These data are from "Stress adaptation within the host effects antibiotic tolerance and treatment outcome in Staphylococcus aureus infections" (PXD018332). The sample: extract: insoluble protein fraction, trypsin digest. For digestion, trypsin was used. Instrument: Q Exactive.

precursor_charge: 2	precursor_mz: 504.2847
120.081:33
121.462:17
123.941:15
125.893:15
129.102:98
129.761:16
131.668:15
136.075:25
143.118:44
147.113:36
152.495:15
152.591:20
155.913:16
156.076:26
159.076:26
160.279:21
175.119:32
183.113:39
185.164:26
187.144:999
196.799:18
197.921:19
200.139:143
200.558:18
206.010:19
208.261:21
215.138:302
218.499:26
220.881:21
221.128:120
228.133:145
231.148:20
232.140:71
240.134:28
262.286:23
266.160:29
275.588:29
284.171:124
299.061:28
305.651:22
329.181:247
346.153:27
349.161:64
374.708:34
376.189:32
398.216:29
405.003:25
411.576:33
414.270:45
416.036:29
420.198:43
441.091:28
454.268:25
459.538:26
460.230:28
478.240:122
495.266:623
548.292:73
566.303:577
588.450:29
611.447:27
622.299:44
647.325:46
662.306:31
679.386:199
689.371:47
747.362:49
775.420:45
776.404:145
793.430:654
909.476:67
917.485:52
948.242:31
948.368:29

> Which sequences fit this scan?
#1 TLNIAPNHK [0.99]

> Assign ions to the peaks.
- y1-H2O, 129.102
- y1, 147.113
- a2, 187.144
- int(LN-CO), 200.139
- b2, 215.138
- int(LN), 228.133
- y2-H2O, 266.160
- y2, 284.171
- b3, 329.181
- int(PNH), 349.161
- y3, 398.216
- int(APNH), 420.198
- y4-NH3, 478.240
- y4, 495.266
- y5, 566.303
- y6, 679.386
- y7-NH3, 776.404
- y7, 793.430